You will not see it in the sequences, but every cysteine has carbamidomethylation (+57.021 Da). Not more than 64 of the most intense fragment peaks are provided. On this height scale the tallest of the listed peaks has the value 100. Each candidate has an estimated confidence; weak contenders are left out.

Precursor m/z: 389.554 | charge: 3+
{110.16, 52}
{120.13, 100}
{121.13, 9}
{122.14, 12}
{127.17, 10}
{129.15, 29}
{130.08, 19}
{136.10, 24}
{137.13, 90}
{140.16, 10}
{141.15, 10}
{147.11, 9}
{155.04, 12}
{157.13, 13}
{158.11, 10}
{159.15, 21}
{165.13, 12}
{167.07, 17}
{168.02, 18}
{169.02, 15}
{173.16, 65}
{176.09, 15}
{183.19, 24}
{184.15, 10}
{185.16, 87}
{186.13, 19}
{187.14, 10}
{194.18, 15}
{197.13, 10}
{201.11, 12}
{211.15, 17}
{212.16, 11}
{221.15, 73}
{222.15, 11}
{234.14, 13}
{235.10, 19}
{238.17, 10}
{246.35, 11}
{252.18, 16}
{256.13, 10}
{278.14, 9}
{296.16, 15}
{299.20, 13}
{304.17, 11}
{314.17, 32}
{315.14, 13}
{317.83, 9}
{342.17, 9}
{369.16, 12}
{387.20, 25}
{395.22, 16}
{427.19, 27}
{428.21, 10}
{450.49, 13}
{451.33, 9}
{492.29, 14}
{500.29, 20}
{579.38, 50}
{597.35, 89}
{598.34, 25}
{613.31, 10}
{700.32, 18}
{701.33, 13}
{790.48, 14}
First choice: TFQGK(+8.01)PIMAR(+10.01) (confidence 0.99)
Elemental formula: C39[13C]12H85N9[15N]6O13S
Calculated mass: 1165.6397 Da
Matched intensity: 35%
Backbone bonds with an ion: 6 of 9
Taxon: Homo sapiens
Annotated peaks: 120.13 [immonium F]; 167.07 [y1-H2O]; 185.16 [y1]; 221.15 [a2]; 238.17 [y2-H2O]; 256.13 [y2]; 299.20 [y5^2]; 369.16 [y3-H2O]; 387.20 [y3]; 500.29 [y4]; 597.35 [y5]; 598.34 [y5+i]; 790.48 [y7]

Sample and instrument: The sample was taken from Homo sapiens. Recorded on Orbitrap Fusion. MS2 resolution: low (0.5 m/z tolerance).